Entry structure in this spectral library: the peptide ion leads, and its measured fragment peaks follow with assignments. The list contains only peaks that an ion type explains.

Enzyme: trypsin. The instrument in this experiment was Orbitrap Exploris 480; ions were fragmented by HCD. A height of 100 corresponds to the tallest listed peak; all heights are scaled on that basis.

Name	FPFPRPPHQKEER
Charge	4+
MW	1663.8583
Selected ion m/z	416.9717
ProductMz    height       Ion
-----------------------------
  101.071         3 immonium Q
  102.055         4 immonium E
  110.071         4 immonium H
  112.087         1 immonium R-NH3
  120.081       100 immonium F
  175.119         7        y1
  217.133        26        a2
  245.128         8        b2
  254.161         6 internal PR
  257.161         1 internal QK
  286.150         3    y2-H2O
  304.161         3        y2
  336.176         2  y5-H2O++
  336.669         2  y5-NH3++
  380.204         7   y12++++
  380.455         6 y12++++ M+1
  401.228         1 internal FPR
  425.230        14    y10+++
  433.199         2        y3
  474.253         9    y11+++
  506.603        11    y12+++
  510.761         4      y8++
  585.325         4 internal PRPPH
  628.830         4 y10-NH3++
  637.341        44     y10++
  689.356         3        y5
  710.875        10     y11++
  713.380         2 internal PRPPHQ
 1020.522         3        y8
Probability: 99%